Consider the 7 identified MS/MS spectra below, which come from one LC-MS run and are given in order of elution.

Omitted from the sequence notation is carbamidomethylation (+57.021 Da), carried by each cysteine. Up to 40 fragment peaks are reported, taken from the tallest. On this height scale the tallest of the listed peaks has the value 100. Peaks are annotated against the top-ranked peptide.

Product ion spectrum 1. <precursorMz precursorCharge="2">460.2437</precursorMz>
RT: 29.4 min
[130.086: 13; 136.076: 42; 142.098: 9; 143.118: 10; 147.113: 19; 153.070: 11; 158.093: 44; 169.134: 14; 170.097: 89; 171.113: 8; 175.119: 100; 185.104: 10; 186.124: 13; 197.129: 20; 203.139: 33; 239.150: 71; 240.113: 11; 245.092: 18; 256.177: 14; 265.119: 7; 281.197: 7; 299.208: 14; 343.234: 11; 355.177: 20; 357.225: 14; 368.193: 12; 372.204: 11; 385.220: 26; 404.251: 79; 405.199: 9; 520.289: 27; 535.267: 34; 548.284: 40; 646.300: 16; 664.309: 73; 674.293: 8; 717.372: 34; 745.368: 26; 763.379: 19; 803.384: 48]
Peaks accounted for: 158.093 (y1-NH3), 175.119 (y1), 239.150 (b2-NH3), 256.177 (b2), 357.225 (a3), 368.193 (b3-NH3), 385.220 (b3), 535.267 (y4), 646.300 (y5-H2O), 664.309 (y5), 717.372 (a6), 745.368 (b6), 763.379 (y6)
Rank 1: RVESLCR (95%)
Modifications: only the fixed ones
Formula: C36H66N14O12S
Precursor error: +2.5 ppm
Bonds covered: 4 of 6
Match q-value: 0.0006
Precursor neutral mass: 918.473 Da

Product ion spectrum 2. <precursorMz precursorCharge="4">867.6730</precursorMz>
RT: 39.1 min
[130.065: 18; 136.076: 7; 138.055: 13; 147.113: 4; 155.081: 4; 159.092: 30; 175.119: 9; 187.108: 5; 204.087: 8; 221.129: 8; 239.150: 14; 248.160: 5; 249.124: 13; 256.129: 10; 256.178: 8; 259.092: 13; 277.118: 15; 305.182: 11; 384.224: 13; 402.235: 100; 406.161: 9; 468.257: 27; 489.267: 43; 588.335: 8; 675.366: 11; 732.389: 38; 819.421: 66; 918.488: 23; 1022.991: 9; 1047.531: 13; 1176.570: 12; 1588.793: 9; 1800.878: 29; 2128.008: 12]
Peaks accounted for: 147.113 (y1), 155.081 (int. PG), 159.092 (imm. W), 187.108 (int. VS), 221.129 (int. TF-CO), 239.150 (b2-NH3), 248.160 (y2), 249.124 (int. TF), 256.129 (int. PGT), 256.178 (b2), 259.092 (int. EE), 277.118 (int. FE), 305.182 (y3), 384.224 (y4-H2O), 402.235 (y4), 406.161 (int. FEE), 468.257 (b4), 489.267 (y5), 588.335 (y6), 675.366 (y7), 732.389 (y8), 819.421 (y9), 918.488 (y10), 1047.531 (y11), 1176.570 (y12), 1588.793 (b15), 1800.878 (b17), 2128.008 (b20-NH3)
Rank 1: VRPDSSGHGNTRPINPDWGTFEEVSGSVSPGTK (99%)
Modifications: none
Formula: C148H227N45O52
Precursor error: +3.7 ppm
Bonds covered: 16 of 32
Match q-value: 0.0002
Precursor neutral mass: 3466.663 Da

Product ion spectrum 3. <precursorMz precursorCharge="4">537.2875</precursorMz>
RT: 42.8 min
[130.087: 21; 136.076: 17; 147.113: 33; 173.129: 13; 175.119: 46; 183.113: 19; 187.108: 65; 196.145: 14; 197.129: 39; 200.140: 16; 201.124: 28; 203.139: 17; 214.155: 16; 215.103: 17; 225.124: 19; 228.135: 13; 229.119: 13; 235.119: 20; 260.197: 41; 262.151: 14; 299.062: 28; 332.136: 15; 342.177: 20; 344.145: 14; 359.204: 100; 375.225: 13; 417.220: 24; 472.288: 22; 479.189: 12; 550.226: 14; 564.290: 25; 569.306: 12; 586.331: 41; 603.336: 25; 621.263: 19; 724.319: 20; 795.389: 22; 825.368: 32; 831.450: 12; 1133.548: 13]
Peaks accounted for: 175.119 (y1), 187.108 (a2), 215.103 (b2), 228.135 (y4-NH3++), 262.151 (y2), 342.177 (y3-NH3), 359.204 (y3), 472.288 (y4), 569.306 (y5-NH3), 586.331 (y5)
Rank 1: DVPNHKDLNLDVSINLPSR (90%)
Modifications: none
Formula: C92H152N28O31
Precursor error: +1.4 ppm
Bonds covered: 6 of 18
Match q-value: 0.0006
Precursor neutral mass: 2145.121 Da

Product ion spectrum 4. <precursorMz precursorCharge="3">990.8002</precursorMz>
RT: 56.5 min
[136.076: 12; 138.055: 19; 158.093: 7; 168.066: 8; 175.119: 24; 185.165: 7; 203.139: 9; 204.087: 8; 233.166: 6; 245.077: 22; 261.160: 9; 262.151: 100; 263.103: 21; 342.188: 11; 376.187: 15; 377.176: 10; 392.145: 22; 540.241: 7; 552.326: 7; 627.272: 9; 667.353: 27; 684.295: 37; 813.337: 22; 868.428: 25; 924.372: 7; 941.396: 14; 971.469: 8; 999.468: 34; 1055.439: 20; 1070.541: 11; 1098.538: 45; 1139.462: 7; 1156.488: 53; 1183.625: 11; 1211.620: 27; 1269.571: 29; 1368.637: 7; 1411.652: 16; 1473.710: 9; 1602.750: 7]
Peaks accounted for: 136.076 (imm. Y), 158.093 (y1-NH3), 175.119 (y1), 233.166 (int. IF-CO), 245.077 (int. DE), 261.160 (int. IF), 262.151 (y2), 263.103 (int. FD), 342.188 (b3), 376.187 (int. IFD), 377.176 (y3), 392.145 (int. FDE), 540.241 (y4), 552.326 (b5), 627.272 (y5), 667.353 (b6), 684.295 (y6), 813.337 (y7), 868.428 (b8), 924.372 (y8-NH3), 941.396 (y8), 971.469 (a9), 999.468 (b9), 1055.439 (y9), 1070.541 (a10), 1098.538 (b10), 1139.462 (y10-NH3), 1156.488 (y10), 1183.625 (a11), 1211.620 (b11), 1269.571 (y11), 1368.637 (y12), 1473.710 (b13), 1602.750 (b14)
Rank 1: RNAPLDSNMVIFDEVITNQEGSYDSR (99%)
Modifications: none
Formula: C125H196N36O46S
Precursor error: -1.3 ppm
Bonds covered: 20 of 25
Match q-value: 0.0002
Precursor neutral mass: 2969.379 Da

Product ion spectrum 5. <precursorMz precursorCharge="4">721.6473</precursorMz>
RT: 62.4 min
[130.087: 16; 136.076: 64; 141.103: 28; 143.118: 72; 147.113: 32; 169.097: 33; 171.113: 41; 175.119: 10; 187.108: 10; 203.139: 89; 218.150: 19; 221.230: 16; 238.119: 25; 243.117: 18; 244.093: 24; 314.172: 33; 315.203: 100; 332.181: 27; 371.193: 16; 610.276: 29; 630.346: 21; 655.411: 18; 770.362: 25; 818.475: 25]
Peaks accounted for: 130.087 (y1-NH3), 136.076 (imm. Y), 141.103 (int. PA-CO), 143.118 (a2), 147.113 (y1), 169.097 (int. PA), 171.113 (b2), 187.108 (int. SV), 218.150 (y2), 244.093 (int. DQ), 314.172 (int. AEL), 315.203 (y3), 630.346 (y12++), 655.411 (y6), 818.475 (y7)
Rank 1: AVDQSVLLMKPEAELSPASVYNLLPAK (90%)
Modifications: none
Formula: C130H215N31O40S
Precursor error: +4.8 ppm
Bonds covered: 7 of 26
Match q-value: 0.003
Precursor neutral mass: 2882.560 Da

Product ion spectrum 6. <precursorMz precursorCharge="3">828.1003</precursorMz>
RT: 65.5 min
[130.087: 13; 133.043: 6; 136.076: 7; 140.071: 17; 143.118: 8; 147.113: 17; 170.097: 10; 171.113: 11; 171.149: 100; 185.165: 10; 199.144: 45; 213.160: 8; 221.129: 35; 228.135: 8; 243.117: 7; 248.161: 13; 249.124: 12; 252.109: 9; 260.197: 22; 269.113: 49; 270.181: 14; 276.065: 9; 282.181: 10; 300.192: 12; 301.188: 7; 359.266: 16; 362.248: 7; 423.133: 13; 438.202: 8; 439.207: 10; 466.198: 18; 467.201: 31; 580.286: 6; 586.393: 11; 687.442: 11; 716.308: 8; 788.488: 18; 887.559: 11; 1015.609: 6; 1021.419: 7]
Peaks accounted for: 130.087 (y1-NH3), 133.043 (imm. C(cam)), 143.118 (int. GI-CO), 147.113 (y1), 171.113 (int. GI), 171.149 (a2), 185.165 (int. IV-CO), 199.144 (b2), 213.160 (int. IV), 221.129 (int. TF-CO), 228.135 (int. QV), 249.124 (int. TF), 252.109 (int. HN), 260.197 (y2), 270.181 (int. GIV), 276.065 (int. CD), 282.181 (b3-H2O), 300.192 (b3), 359.266 (y3), 423.133 (int. FCD), 586.393 (y6), 687.442 (y7), 788.488 (y8), 887.559 (y9), 1015.609 (y10)
Rank 1: VVTFCDFVHNTFQVTTGGIVLK (90%)
Modifications: only the fixed ones
Formula: C114H176N28O32S
Precursor error: +2.6 ppm
Bonds covered: 10 of 21
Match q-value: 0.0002
Precursor neutral mass: 2481.279 Da

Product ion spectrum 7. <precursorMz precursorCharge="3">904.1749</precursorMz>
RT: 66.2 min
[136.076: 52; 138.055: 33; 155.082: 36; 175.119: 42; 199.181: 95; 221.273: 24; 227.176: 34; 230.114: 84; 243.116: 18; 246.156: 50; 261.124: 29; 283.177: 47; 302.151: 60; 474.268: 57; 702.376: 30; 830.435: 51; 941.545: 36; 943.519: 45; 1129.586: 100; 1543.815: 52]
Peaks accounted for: 136.076 (imm. Y), 155.082 (int. PG), 175.119 (y1), 199.181 (a2), 227.176 (b2), 246.156 (y2), 261.124 (int. PY), 283.177 (int. PGK), 302.151 (int. PGF), 474.268 (y4), 702.376 (y6), 830.435 (y7), 943.519 (y8), 1129.586 (y10), 1543.815 (y14)
Rank 1: IIPGKPYILTAPGFLGEIQLDVEAR (90%)
Modifications: none
Formula: C127H204N30O35
Precursor error: -2.8 ppm
Bonds covered: 9 of 24
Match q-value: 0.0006
Precursor neutral mass: 2709.503 Da

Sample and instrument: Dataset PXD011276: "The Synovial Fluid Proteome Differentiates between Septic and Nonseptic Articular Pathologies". Taxonomy: Equus caballus. The study profiles the equine synovial fluid proteome to find protein markers that separate septic from non-septic joint disease, and osteoarthritis from osteochondrosis. Synovial fluid from clinically diagnosed horses and from healthy abattoir joints was compared by label-free quantitative proteomics. The runs here cover the healthy, osteoarthritis and osteochondrosis groups. Conditions of this sample: material: synovial fluid; health: osteochondrosis; extract: ProteoMiner low-abundance protein enrichment, on-bead tryptic digest. Digestion of the proteins employed trypsin. The peptides were measured on Q Exactive.